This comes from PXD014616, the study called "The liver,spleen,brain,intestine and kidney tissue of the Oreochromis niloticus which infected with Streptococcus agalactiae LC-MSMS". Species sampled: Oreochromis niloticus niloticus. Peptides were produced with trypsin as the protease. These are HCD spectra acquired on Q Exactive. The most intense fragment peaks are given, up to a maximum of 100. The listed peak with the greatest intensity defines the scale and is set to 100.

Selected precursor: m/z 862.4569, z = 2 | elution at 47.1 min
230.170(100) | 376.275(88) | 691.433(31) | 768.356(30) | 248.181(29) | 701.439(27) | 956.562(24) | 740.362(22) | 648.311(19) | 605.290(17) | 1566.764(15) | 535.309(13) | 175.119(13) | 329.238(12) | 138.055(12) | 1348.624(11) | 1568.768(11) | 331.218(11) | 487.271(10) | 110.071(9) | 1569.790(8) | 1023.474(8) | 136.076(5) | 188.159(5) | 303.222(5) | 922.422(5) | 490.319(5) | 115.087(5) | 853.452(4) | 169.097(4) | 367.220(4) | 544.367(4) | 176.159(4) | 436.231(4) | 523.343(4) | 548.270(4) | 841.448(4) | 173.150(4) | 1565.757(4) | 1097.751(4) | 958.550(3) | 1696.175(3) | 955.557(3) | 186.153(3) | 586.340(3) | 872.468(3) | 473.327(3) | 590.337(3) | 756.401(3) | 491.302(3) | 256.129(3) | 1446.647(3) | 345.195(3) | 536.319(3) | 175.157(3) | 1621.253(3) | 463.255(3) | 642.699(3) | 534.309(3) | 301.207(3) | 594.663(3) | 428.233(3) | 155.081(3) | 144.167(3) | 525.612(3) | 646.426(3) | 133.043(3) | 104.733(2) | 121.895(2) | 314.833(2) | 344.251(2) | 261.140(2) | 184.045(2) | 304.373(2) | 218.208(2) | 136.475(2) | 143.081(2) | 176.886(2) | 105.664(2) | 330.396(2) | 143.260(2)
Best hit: [+229.1629]-TC[+57.0215]GGYPGTPLDK[+229.1629] [99%]
Calculated mass: 1722.9017 Da
Error: -1.4 ppm
Bond coverage: 8 of 11
Protein match: Alpha-galactosidase (NAGA, A0A669EQ22)
Location: 128-139
Taxon: Oreochromis niloticus
Measured neutral mass: 1722.899 Da
Termini: one end was not made by the enzyme
Order not fixed by the main ion series: C2-G3, P6-G7, P9-L10
What each peak is: y(1) at 376.275 | y(2) at 491.302 | y(4) at 701.439 | y(7) at 956.562 | b(1) at 331.218 | b(3) at 548.270 | b(4) at 605.290 | b(5) at 768.356 | b(7) at 922.422 | b(8) at 1023.474 | a(1) at 303.222 | a(2) at 463.255 | a(5) at 740.362 | precursor-H2O++ at 853.452 | PGT internal at 256.129 | immonium C(cam) at 133.043 | immonium Y at 136.076 | whole tag at 230.170